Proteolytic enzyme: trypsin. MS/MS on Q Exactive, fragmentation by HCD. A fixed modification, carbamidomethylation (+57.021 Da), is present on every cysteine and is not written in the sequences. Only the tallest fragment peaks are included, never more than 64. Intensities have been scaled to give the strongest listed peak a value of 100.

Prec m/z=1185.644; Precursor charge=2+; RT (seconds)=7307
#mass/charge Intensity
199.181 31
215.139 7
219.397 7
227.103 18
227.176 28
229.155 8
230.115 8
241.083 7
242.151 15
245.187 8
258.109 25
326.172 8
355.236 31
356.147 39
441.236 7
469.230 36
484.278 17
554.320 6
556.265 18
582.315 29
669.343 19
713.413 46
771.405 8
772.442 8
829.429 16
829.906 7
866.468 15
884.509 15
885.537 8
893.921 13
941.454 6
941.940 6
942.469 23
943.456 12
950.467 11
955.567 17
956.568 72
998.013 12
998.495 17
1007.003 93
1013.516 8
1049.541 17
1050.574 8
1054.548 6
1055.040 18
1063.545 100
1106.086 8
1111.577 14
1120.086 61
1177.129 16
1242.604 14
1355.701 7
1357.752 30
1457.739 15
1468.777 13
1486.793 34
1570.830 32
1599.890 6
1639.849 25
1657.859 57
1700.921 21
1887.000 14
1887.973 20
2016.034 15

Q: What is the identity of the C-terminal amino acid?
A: Leucine or isoleucine (L/I)

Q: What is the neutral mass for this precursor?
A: Evaluating 2 × (m/z − 1.00728) gives 2369.273 Da.

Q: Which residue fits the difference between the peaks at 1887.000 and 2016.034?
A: Subtraction gives 129.034, which matches the residue mass of glutamate (E) (129.043).

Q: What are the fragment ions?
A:
m/z 245.19: y2 +LL
m/z 713.41: y6
m/z 1050.57: y9 +HLS
m/z 1357.75: y12 +GLH
m/z 1486.79: y13 +E
m/z 1599.89: y14 +I
m/z 1700.92: y15 +T
m/z 1887.00: y17 +GE
m/z 2016.03: y18 +E
m/z 227.18: b2 +LL
m/z 355.24: b3 +Q
m/z 484.28: b4 +E
m/z 1013.52: b9
m/z 1457.74: b13
m/z 1570.83: b14 +L
m/z 1657.86: b15 +S
m/z 829.43: b15++
m/z 942.47: b17++ +PE
m/z 1007.00: b18++ +E
m/z 1063.55: b19++ +L
m/z 1120.09: b20++ +L
m/z 1468.78: y13-H2O
m/z 866.47: b8-H2O
m/z 1639.85: b15-H2O
m/z 998.50: b18-NH3++
m/z 1054.55: b19-H2O++
m/z 1055.04: b19-NH3++
m/z 1111.58: b20-NH3++
m/z 199.18: a2
m/z 1177.13: prec-NH3++
m/z 215.14: int TI
m/z 227.10: int PE
m/z 230.12: int QE-CO
m/z 242.15: int LQ
m/z 258.11: int QE
m/z 356.15: int PEE
m/z 469.23: int PEEL
m/z 582.32: int PEELL

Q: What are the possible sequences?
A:
* LLQEGETIEGLHHLSPEELLL (99%)

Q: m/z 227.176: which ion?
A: It is b2 at m/z 227.176: the first 2 residues (LL), charge 1+.